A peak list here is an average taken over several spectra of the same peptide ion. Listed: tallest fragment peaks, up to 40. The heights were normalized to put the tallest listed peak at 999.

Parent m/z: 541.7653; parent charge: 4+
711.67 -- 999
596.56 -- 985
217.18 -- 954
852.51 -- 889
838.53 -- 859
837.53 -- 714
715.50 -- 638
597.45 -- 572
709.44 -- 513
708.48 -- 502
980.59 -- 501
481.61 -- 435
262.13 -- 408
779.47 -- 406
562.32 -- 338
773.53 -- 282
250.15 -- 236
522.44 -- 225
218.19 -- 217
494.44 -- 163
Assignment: FNNYGM(ox)ASALVQHEWRPK (fairly high)
Formula: C97H142N28O27S; Source protein: Outer plastidial membrane protein porin (POR1, P42057); Location: 232-249; Organism: Zea mays; Order taken from the database: F1-N2, N3-M6, A7-V11, E14-K18
Peak identities: b2 = 262.13; y12^2+ = 711.67; y5 = 715.50; y6 = 852.51; y7 = 980.59

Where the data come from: The biological material was derived from Zea mays. Fragmentation | HCD. Fragment tolerance: 0.5 m/z.